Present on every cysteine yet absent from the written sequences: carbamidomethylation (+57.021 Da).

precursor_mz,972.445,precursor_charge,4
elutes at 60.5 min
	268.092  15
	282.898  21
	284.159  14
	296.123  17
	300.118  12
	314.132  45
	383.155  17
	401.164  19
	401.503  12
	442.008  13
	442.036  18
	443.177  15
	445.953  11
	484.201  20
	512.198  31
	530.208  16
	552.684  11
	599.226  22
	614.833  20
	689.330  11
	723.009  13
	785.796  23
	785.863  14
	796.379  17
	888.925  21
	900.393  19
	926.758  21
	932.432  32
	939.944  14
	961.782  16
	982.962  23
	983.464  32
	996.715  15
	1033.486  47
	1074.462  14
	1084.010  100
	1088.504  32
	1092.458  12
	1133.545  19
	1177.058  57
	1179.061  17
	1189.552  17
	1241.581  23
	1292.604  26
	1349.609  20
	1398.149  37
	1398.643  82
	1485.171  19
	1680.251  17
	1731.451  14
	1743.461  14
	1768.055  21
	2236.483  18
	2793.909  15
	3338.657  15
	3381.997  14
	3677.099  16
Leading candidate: ESSPESSTLSSPDTESVTTSTVSSADKTPEEKDDEVK (prob. 90%)
Modified residues: none
Formula: C157H256N40O74
Calculated mass: 3885.7499 Da
Backbone bonds with an ion: 13 of 36
Protein match: Protein phosphatase 1 regulatory subunit (ppp1r12c, A0A671TMA3)
Residues: 394-430
Measured neutral mass: 3885.751 Da
Peak annotations: {"y9": 1088.504, "y10": 1189.552, "y16++": 888.925, "y18++": 982.962, "y19++": 1033.486, "y19+++": 689.330, "y20++": 1084.010, "y20+++": 723.009, "y21++": 1133.545, "y22++": 1177.058, "y23++": 1241.581, "y26++": 1398.149, "y26+++": 932.432, "y28++": 1485.171, "b4": 401.164, "b5": 530.208, "b11": 1092.458, "b27++": 1349.609, "b4-H2O": 383.155, "b5-H2O": 512.198, "b6-H2O": 599.226, "b9-H2O": 900.393, "b11-H2O": 1074.462, "internal SPE-H2O": 296.123, "internal SPD": 300.118, "internal SPE": 314.132, "internal PDTE": 443.177, "y18++ isotope": 983.464, "y26++ isotope": 1398.643}

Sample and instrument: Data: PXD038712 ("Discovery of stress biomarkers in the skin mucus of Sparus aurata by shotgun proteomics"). Origin (species): Sparus aurata. Sample details: material: skin mucus; treatment: hypoxia. The protease here was trypsin. Acquired on Q Exactive.